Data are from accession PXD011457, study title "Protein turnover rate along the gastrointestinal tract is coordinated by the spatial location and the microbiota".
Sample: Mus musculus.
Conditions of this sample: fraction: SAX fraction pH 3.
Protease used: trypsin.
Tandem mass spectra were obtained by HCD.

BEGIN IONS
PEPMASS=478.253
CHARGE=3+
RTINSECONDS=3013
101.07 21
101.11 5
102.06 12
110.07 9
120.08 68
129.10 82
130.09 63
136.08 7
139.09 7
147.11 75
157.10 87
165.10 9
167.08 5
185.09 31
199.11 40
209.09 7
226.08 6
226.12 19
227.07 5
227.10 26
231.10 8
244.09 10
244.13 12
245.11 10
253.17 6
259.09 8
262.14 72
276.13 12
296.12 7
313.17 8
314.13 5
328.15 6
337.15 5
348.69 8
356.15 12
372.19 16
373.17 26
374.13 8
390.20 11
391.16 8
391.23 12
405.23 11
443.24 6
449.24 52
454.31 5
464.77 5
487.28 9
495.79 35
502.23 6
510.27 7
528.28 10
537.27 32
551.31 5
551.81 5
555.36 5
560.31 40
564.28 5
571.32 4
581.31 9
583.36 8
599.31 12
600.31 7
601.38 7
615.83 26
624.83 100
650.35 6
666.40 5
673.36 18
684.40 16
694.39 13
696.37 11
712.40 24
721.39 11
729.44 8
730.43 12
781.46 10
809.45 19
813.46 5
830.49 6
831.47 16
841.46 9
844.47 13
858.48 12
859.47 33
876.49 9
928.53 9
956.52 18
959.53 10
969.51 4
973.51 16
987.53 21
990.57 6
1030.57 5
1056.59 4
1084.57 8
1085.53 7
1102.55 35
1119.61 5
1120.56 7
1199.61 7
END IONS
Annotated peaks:
- 147.11: y1 +K
- 262.14: y2 +D
- 390.20: y3 +Q
- 537.27: y4 +F
- 650.35: y5 +I
- 721.39: y6 +A
- 990.57: y8 +LR
- 495.79: y8^2+
- 1119.61: y9 +E
- 560.31: y9^2+
- 624.83: y10^2+ +E
- 673.36: y11^2+ +P
- 449.24: y11^3+
- 185.09: b2 +SP
- 314.13: b3 +E
- 129.10: y1-H2O
- 130.09: y1-NH3
- 244.13: y2-H2O
- 245.11: y2-NH3
- 372.19: y3-H2O
- 373.17: y3-NH3
- 487.28: y8-NH3^2+
- 551.31: y9-H2O^2+
- 615.83: y10-H2O^2+
- 167.08: b2-H2O
- 296.12: b3-H2O
- 157.10: a2
- 199.11: internal PE-CO
- 209.09: internal PE-H2O
- 227.10: internal PE
- 231.10: internal EE-CO
- 244.09: internal QD
- 259.09: internal EE
- 276.13: internal FQ
- 356.15: internal PEE
- 391.16: internal FQD
- 454.31: internal LRAI
- 528.28: internal EELR
- 696.37: internal PEELRA
- 101.07: imm. Q
- 101.11: imm. K
- 102.06: imm. E
- 120.08: imm. F
- 551.81: y9-H2O^2+ 13C
Rank 1: SPEELRAIFQDK (99%)
Modifications: none
Chemical formula: C63H101N17O21
Calculated monoisotopic mass: 1431.7358 Da
Intensity explained: 66%
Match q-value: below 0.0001
Protein: Thiosulfate sulfurtransferase (Tst, P52196)
Measured neutral mass: 1431.737 Da
Stretches of unproven order: L5-R6